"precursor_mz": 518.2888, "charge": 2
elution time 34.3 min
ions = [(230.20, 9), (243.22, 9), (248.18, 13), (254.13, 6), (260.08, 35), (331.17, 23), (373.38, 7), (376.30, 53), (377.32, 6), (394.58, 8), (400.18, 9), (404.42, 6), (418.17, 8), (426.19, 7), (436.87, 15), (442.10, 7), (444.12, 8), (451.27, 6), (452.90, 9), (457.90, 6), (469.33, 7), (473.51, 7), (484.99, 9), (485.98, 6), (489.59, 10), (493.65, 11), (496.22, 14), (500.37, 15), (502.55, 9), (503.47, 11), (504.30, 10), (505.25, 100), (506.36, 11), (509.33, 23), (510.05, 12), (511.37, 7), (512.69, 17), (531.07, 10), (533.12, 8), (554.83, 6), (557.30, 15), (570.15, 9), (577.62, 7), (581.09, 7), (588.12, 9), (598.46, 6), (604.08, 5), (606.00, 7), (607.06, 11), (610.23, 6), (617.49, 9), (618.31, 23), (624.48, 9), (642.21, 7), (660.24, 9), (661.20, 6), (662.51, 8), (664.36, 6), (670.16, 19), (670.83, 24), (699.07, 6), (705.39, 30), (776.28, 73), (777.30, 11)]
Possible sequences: {"MQASIEK[+229.1629]": "high"}
Modified residues: a TMT 6/10/11-plex tag on K7; Monoisotopic mass: 1034.5633 Da; Matched intensity: 50%; Bond coverage: 6 of 6; Measured neutral mass: 1034.563 Da
Annotated peaks:
ion	m/z
b2	260.08
b3	331.17
y1	376.30
y1 M+1	377.32
b4-H2O	400.18
b4	418.17
y6(2+)	452.90
y2	505.25
y2 M+1	506.36
p-H2O(2+)	509.33
b5	531.07
y3	618.31
b6-H2O	642.21
b6	660.24
y4	705.39
y5	776.28
y5 M+1	777.30

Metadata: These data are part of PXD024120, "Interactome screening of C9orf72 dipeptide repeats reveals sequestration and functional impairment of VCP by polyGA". The sample was prepared from Homo sapiens. Recorded for this sample: strain: HEK293T; material: cells; extract: streptavidin pull-down of biotinylated proteins; mixed conditions: BioID2 alone, BioID2-polyGP, -polyGA, -polyPA, -polyGR, -polyPR, pools. The sample was digested using trypsin. The instrument was Orbitrap Fusion Lumos, and the fragmentation method was CID. Fragment m/z values are accurate only to about 0.5.